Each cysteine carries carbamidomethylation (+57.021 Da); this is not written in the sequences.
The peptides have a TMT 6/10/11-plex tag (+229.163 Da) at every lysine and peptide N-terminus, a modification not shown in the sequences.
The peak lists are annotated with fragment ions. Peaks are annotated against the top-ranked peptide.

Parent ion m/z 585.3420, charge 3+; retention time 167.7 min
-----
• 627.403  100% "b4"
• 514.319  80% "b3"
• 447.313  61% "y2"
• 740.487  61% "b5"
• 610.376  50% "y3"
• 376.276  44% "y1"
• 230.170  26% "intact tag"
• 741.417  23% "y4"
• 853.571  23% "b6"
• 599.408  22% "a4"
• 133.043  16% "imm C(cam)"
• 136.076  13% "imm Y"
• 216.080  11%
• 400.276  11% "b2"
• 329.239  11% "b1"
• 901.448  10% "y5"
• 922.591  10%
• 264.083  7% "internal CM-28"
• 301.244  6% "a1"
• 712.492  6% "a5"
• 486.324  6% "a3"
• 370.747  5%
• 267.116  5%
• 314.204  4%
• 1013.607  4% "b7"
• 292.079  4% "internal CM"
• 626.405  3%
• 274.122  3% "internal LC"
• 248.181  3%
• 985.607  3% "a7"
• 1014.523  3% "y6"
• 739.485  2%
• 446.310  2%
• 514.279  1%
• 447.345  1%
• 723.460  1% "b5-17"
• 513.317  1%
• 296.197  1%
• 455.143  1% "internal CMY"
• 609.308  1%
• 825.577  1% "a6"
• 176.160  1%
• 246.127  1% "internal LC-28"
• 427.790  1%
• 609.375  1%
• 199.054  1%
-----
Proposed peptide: VANLLLCMYAK (confidence 99%)
Mods: only the fixed ones | Formula: C74[13C]8H138N16[15N]2O19S2 | Calculated monoisotopic mass: 1753.0036 Da | Intensity explained: 91% | Backbone bonds with an ion: 10 of 10 | Protein: Ragulator complex protein LAMTOR2 (LAMTOR2, Q9Y2Q5) | Taxon: Homo sapiens | Precursor neutral mass: 1753.004 Da | Residues whose order the peaks leave open: none

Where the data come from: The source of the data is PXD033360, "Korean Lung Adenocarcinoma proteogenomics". The sample was sourced from Homo sapiens. The sample: material: lung tissue; clinical group: never-smoker lung adenocarcinoma without EGFR or ALK alteration; extract: tryptic peptides, high-pH reversed-phase fraction, global proteome; fraction: 10. Cleavage enzyme: trypsin. How were the spectra acquired? On Q Exactive, using HCD.